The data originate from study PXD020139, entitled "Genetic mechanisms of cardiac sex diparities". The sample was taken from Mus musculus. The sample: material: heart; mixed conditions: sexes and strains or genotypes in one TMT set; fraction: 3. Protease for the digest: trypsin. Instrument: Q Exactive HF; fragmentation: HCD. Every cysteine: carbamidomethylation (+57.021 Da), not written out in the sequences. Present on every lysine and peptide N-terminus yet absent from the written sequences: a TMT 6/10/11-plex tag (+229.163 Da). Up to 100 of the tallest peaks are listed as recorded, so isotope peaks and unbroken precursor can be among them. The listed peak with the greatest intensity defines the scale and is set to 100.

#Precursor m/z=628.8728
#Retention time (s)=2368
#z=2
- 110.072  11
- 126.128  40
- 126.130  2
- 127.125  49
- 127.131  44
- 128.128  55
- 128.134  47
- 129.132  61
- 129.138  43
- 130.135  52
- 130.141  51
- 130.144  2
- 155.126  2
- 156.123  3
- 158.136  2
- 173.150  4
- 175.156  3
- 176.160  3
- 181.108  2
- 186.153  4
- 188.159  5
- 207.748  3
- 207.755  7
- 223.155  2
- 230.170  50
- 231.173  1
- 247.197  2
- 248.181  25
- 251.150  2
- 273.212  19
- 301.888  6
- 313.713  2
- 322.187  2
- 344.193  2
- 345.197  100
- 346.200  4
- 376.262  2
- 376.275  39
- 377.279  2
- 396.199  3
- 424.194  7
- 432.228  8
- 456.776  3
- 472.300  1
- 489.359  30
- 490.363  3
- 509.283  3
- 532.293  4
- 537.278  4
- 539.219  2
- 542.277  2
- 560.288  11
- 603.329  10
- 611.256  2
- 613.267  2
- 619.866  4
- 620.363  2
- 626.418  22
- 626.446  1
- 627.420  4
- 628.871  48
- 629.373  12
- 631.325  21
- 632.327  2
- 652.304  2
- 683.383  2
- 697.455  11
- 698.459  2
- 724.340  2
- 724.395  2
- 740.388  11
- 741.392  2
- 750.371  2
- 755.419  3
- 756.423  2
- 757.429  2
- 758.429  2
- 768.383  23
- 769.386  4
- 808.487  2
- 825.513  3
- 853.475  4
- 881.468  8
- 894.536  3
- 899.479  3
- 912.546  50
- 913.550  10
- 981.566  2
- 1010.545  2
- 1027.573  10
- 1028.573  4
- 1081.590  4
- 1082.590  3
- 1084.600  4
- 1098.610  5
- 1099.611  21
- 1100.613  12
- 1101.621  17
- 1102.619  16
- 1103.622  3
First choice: N[Deamidated]SQAHLK
Match probability: 0.99
Formula: C49[13C]8H95N13[15N]2O16 | Theoretical neutral mass: 1255.7290 Da | Precursor error: +1.6 ppm | Matched intensity: 81% | Bond coverage: 6 of 6 | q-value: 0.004 | Stretches of unproven order: none
Assigned peaks: 345.197 (b1), 129.132 (reporter), 128.128 (reporter), 130.135 (reporter), 130.141 (reporter), 912.546 (y6), 230.170 (whole tag), 127.125 (reporter), 628.871 (parent^2), 128.134 (reporter), 127.131 (reporter), 129.138 (reporter), 126.128 (reporter), 376.275 (y1), 489.359 (y2), 768.383 (b5), 626.418 (y3), 631.325 (b4), 629.373 (parent^2 iso1), 697.455 (y4), 560.288 (b3), 740.388 (a5), 110.072 (imm(H)), 603.329 (a4), 913.550 (y6 iso1), 881.468 (b6), 432.228 (b2), 424.194 (int. SQAH), 532.293 (a3), 853.475 (a6), 346.200 (b1 iso1), 769.386 (b5 iso1), 619.866 (parent-H2O^2), 627.420 (y3 iso1), 490.363 (y2 iso1), 456.776 (y6^2), 894.536 (y6-H2O), 825.513 (y5), 251.150 (int. HL), 377.279 (y1 iso1), 698.459 (y4 iso1), 620.363 (parent-H2O^2 iso1), 741.392 (a5 iso1), 808.487 (y5-NH3), 223.155 (int. HL-CO), 322.187 (int. AHL), 126.130 (reporter), 542.277 (b3-H2O), 750.371 (b5-H2O), 632.327 (b4 iso1), 130.144 (reporter), 231.173 (whole tag iso1)